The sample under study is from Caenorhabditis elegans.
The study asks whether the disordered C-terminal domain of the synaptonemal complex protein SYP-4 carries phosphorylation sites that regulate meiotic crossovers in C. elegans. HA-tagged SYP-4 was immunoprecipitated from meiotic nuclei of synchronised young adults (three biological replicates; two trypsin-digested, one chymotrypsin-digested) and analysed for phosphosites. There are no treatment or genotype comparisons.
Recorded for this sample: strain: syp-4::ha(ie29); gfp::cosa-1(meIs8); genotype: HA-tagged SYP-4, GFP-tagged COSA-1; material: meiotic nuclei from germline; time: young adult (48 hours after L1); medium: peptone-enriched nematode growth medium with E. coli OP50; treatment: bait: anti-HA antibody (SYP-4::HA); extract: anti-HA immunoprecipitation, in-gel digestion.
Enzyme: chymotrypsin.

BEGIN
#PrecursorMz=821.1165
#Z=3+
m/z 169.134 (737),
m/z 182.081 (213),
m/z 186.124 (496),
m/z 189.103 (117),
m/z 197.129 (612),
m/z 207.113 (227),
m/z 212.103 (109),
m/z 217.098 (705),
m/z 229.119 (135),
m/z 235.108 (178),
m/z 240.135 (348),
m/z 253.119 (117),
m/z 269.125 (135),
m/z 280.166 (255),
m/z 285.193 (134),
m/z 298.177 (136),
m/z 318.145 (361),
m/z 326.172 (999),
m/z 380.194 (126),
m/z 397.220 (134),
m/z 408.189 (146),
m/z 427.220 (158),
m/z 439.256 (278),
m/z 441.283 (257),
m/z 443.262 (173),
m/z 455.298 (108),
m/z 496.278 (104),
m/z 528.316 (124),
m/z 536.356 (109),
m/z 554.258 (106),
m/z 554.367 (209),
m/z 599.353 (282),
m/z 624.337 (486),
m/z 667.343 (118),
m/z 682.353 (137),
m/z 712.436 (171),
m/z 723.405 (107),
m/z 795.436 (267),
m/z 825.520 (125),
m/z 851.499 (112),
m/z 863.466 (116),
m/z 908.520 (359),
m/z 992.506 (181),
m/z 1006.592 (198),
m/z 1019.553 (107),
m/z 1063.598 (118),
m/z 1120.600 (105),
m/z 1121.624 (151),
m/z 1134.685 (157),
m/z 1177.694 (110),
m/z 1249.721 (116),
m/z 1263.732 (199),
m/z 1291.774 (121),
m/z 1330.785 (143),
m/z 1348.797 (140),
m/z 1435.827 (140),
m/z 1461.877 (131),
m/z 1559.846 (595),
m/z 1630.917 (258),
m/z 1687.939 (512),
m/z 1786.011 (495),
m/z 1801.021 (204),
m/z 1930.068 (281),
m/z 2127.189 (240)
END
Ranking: {"FSTPVELGPNGVEKILGVGKVSAY": 0.99}
Modified residues: none; Molecular formula: C113H181N27O34; Theoretical neutral mass: 2460.3264 Da; Intensity explained: 43%; Backbone bonds with an ion: 13 of 23; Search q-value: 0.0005; Taxon: Caenorhabditis elegans; Measured neutral mass: 2460.328 Da; Residues whose order the peaks leave open: F1-S2, P4-V5, P9-V12, I15-G17, G19-S22
Fragment matches:
* 182.081 = y1
* 253.119 = y2
* 624.337 = y6
* 723.405 = y7
* 1006.592 = y10
* 1134.685 = y11
* 1263.732 = y12
* 1630.917 = y16
* 1687.939 = y17
* 1801.021 = y18
* 1930.068 = y19
* 1063.598 = y21++
* 235.108 = b2
* 217.098 = b2-H2O
* 318.145 = b3-H2O
* 207.113 = a2
* 269.125 = int(GPN)
* 280.166 = int(TPV-H2O)
* 285.193 = int(VGK)
* 298.177 = int(TPV)
* 326.172 = int(PVE)
* 427.220 = int(TPVE)
* 439.256 = int(PVEL)
* 496.278 = int(PVELG)